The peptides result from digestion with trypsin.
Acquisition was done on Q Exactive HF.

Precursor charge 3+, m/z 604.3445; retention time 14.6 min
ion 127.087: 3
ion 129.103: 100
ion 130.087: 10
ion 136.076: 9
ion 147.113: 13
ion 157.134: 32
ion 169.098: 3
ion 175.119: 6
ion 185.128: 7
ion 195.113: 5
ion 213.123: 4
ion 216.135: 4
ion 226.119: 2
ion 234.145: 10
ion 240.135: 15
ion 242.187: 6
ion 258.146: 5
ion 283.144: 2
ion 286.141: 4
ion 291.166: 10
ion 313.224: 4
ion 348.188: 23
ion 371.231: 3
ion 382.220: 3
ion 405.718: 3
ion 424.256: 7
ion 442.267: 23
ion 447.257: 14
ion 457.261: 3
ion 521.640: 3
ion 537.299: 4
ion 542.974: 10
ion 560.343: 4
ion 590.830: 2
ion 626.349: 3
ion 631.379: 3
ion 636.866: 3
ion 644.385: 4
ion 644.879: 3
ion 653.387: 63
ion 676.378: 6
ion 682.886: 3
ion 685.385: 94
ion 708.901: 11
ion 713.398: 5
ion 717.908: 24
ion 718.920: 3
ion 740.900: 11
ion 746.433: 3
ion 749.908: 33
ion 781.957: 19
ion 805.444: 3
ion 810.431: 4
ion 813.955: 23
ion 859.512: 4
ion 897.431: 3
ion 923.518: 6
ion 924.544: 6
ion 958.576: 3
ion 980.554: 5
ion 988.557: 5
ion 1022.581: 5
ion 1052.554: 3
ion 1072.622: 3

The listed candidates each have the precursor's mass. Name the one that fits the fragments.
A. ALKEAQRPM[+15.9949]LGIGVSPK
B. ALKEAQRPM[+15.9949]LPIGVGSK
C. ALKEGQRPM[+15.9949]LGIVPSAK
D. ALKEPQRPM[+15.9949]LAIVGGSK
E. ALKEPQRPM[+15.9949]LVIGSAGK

Best fit: D

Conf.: secure, 99%
Peak labels:
  129.103 y1-H2O
  130.087 y1-NH3
  147.113 y1
  157.134 a2
  185.128 b2
  213.123 b4-NH3++
  216.135 y2-H2O
  226.119 internal PQ
  234.145 y2
  240.135 internal KE-H2O
  242.187 internal LK
  258.146 internal KE
  291.166 y3
  313.224 b3
  348.188 y4
  371.231 internal LKE
  382.220 internal PQR
  424.256 b4-H2O
  442.267 b4
  447.257 y5
  542.974 y15+++
  560.343 y6
  590.830 b10++
  626.349 b11++
  631.379 y7
  653.387 y13-CH4SO++
  676.378 y13-H2O++
  682.886 b12++
  685.385 y13++
  717.908 y14-CH4SO++
  740.900 y14-H2O++
  749.908 y14++
  781.957 y15-CH4SO++
  805.444 y15-NH3++
  813.955 y15++
  988.557 y10